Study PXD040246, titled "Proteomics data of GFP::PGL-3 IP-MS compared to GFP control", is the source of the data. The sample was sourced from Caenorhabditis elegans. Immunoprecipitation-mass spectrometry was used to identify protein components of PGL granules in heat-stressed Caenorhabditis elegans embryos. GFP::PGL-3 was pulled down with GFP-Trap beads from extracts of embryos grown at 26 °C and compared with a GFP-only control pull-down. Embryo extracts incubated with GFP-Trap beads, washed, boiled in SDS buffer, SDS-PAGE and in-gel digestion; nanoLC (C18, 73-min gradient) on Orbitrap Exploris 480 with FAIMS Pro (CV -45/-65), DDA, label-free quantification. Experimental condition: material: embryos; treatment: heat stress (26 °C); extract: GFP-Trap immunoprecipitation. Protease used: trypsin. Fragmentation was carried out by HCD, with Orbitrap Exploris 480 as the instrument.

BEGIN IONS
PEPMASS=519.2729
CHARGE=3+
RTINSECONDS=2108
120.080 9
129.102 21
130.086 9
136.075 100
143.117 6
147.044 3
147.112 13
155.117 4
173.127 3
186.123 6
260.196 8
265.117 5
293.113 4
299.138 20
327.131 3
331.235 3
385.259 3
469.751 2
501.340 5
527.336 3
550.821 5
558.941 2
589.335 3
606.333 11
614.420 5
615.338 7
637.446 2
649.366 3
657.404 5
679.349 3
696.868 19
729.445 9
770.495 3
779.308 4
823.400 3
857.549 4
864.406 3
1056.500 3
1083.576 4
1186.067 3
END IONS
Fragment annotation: 147.112 = y1 +K | 260.196 = y2 +L | 331.235 = y3 +A | 501.340 = y5 +GL | 614.420 = y6 +L | 729.445 = y7 +D | 857.549 = y8 +K | 550.821 = y10^2+ +NE | 615.338 = y11^2+ +E | 696.868 = y12^2+ +Y | 327.131 = b2 +YY | 129.102 = y1-H2O | 130.086 = y1-NH3 | 606.333 = y11-H2O^2+ | 299.138 = a2 | 265.117 = int(YE-CO) | 293.113 = int(YE) | 136.075 = Imm-Y
Likeliest peptide: YYENEKDLGLALK
Conf.: 0.99
Modifications: none | Formula: C71H110N16O23 | Theoretical neutral mass: 1554.7930 Da | Error: +2.5 ppm | Explained intensity: 76% | Protein: NADP-dependent oxidoreductase domain-containing protein (C01G5.5, Q17568) | Precursor neutral mass: 1554.797 Da